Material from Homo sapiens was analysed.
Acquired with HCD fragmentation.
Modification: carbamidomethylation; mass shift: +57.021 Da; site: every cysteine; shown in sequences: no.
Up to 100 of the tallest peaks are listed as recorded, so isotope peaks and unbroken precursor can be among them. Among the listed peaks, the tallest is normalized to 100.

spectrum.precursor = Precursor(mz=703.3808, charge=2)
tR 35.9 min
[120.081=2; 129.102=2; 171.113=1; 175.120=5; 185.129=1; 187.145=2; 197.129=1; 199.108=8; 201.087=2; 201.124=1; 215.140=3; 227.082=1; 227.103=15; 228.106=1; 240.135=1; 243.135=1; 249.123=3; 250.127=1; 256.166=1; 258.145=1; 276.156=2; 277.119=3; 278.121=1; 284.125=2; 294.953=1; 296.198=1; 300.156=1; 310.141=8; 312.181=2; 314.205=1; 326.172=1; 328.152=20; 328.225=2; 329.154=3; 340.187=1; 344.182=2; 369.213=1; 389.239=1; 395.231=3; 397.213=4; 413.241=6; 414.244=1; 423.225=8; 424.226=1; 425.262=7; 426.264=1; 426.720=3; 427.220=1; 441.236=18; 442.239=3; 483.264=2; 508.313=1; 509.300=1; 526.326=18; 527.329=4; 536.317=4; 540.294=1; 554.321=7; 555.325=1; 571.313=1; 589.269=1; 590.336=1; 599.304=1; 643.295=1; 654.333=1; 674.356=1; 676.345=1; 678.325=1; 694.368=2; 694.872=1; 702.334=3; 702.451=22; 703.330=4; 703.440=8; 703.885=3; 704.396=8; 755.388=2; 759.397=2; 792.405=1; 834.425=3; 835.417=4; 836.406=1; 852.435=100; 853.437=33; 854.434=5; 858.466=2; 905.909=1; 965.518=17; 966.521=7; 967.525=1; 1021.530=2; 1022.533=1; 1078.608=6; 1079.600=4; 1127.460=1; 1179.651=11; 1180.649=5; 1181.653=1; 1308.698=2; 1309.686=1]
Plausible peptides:
#1 PETLLPTNDIHR [99%]
Elemental formula: C61H100N18O20 | Mass error: +7.8 ppm | Species: Homo sapiens | Neutral mass: 1404.747 Da | Order taken from the database: none
Ion assignments: y1 = 175.120, y2 = 312.181, y3 = 425.262, y4 = 540.294, y5 = 654.333, y6 = 755.388, y7 = 852.435, y7 2+ = 426.720, y8 = 965.518, y8 2+ = 483.264, y9 = 1078.608, y10 = 1179.651, y10 2+ = 590.336, y11 = 1308.698, b2 = 227.103, b3 = 328.152, b4 = 441.236, b5 = 554.321, y7-H2O = 834.425, y7-NH3 = 835.417, b3-H2O = 310.141, b4-H2O = 423.225, a2 = 199.108, a3 = 300.156, a4 = 413.241, a5 = 526.326, prec-H2O 2+ = 694.368, int(TL-CO) = 187.145, int(TL-H2O) = 197.129, int(TL) = 215.140, int(ETL-H2O) = 326.172, int(TLL) = 328.225, int(ETL) = 344.182, int(PTNDIH) = 678.325, b2 isotope = 228.106, b3 isotope = 329.154, a4 isotope = 414.244, b4-H2O isotope = 424.226, y3 isotope = 426.264, y7 2+ isotope = 427.220, b4 isotope = 442.239, a5 isotope = 527.329, b5 isotope = 555.325, prec-H2O 2+ isotope = 694.872, y7 isotope = 853.437, y7 2nd isotope = 854.434, y8 isotope = 966.521, y8 2nd isotope = 967.525, y10 isotope = 1180.649, y10 2nd isotope = 1181.653